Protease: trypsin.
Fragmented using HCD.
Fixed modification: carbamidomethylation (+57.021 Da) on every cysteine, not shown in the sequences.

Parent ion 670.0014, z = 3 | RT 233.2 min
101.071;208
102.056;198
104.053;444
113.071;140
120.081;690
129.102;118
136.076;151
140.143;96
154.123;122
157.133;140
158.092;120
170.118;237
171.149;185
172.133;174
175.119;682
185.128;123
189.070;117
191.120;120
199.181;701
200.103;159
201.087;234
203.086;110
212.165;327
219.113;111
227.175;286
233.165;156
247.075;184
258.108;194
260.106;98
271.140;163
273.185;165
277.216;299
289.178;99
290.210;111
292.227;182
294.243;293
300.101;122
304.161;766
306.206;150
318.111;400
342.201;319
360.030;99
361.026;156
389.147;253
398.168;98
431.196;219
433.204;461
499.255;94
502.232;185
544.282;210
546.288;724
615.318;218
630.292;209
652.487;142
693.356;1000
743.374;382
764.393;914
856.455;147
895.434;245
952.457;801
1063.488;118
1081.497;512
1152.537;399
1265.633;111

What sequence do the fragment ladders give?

Charge 3+ and m/z 670.0014 put the neutral mass of the precursor at 2006.982 Da.

Stepping through the y ions from the C-terminus, beginning from water plus a proton (19.018):
y1 175.119: +156.101 = R
y2 304.161: +129.042 = E
y3 433.204: +129.043 = E
y4 546.288: +113.084 = L/I
y5 693.356: +147.068 = F
y6 764.393: +71.037 = A
y7 895.434: +131.041 = M
y8 952.457: +57.023 = G
y9 1081.497: +129.040 = E
y10 1152.537: +71.040 = A
How far from the last y ion to MH+? 855.45 = residues not identified by this step

b series read N-terminus first; origin at a proton (1.007):
b2 227.175: +226.168 = a gap consistent with L/I + L/I
b3 342.201: +115.026 = D
b5 544.282: +202.081 = perhaps A + M, or T + T (order unknown)
b6 615.318: +71.036 = A
b7 743.374: +128.056 = Q
b8 856.455: +113.081 = L/I

What the steps support is {226.168}D{202.081}AQLAEGMAFLEER; they leave the rest open. L stands for leucine or isoleucine, which have the same mass.

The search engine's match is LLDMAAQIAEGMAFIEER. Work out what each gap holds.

Gap 226.168 -> LL (226.168)
Gap 202.081 -> MA (202.078)
Its calculated mass is 2006.981 Da, and the precursor gives 2006.982.

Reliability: 99%
Fragment matches:
m/z 693.356: y5
m/z 764.393: y6
m/z 952.457: y8
m/z 304.161: y2
m/z 546.288: y4
m/z 199.181: a2
m/z 120.081: immonium F
m/z 175.119: y1
m/z 1081.497: y9
m/z 433.204: y3
m/z 104.053: immonium M
m/z 318.111: int DMA
m/z 1152.537: y10
m/z 743.374: b7
m/z 342.201: b3
m/z 227.175: b2
m/z 389.147: int DMAA
m/z 895.434: y7
m/z 201.087: int AE
m/z 431.196: int LDMA
m/z 615.318: b6
m/z 544.282: b5
m/z 101.071: immonium Q
m/z 102.056: immonium E
m/z 258.108: int AEG
m/z 247.075: int DM
m/z 271.140: int AAQ
m/z 200.103: int AQ
m/z 856.455: b8
m/z 157.133: int IA-28
m/z 185.128: int IA
m/z 158.092: y1-17
m/z 191.120: int AF-28
m/z 1063.488: y9-18
m/z 189.070: int GM
m/z 219.113: int AF
m/z 203.086: int MA
m/z 260.106: int GMA